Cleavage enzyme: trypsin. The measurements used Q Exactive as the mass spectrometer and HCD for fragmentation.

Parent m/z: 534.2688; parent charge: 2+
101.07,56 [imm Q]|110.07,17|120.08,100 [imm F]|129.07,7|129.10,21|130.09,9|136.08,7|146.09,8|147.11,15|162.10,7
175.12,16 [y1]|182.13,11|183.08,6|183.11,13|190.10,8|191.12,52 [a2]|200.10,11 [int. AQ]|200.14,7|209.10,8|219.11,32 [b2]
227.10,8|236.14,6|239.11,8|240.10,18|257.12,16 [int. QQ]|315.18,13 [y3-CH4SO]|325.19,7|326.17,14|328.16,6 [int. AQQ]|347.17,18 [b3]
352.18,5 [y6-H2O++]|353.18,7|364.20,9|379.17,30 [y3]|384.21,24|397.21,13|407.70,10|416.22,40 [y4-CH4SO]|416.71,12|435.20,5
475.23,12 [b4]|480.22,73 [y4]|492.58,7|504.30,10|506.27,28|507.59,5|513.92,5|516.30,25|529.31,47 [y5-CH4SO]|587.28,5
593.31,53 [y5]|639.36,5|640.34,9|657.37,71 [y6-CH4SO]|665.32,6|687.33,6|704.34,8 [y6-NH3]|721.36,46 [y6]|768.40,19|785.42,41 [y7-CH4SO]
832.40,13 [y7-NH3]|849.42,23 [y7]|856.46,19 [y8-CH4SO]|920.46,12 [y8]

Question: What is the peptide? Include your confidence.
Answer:
1. FAQQITGM(ox)R - 99%

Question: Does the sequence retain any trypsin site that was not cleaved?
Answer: Missed sites: 0.